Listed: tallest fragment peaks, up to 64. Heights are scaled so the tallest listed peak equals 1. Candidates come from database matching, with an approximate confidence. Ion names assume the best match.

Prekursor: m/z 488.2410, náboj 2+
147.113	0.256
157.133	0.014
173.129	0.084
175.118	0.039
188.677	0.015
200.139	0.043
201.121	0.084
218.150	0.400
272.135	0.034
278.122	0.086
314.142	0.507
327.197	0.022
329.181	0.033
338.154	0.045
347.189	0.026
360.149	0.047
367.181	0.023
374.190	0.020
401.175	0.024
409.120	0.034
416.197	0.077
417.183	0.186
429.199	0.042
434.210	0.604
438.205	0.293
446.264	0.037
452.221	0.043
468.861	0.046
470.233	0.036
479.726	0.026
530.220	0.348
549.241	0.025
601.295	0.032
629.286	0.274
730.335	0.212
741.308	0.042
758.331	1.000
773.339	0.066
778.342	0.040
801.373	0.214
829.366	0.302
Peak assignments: y1 at 147.113; y2-H2O at 200.139; y2-NH3 at 201.121; y2 at 218.150; b2 at 272.135; y3-H2O at 329.181; y3 at 347.189; b3 at 401.175; EVEA internal at 429.199; y4 at 446.264; precursor-NH3^2 at 479.726; b4 at 530.220; a5 at 601.295; b5 at 629.286; a6 at 730.335; b6-NH3 at 741.308; b6 at 758.331; a7 at 801.373; b7 at 829.366
Match: RDEEVEAK (confidence 99%)
Mods: none
Molecular formula: C39H66N12O17
Theoretical neutral mass: 974.4669 Da
Error: +0.6 ppm
Bond coverage: 6 of 7
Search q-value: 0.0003
Observed mass: 974.467 Da
Stretches of unproven order: R1-D2

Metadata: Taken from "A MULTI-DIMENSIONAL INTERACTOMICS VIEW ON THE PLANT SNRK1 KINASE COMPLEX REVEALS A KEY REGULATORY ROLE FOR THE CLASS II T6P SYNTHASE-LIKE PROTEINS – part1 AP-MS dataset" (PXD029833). Taxonomy: Arabidopsis thaliana. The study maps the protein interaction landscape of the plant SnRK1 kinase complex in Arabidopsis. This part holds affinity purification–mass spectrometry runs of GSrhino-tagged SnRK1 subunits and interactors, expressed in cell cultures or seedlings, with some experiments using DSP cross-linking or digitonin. Peptides were generated by digestion with trypsin.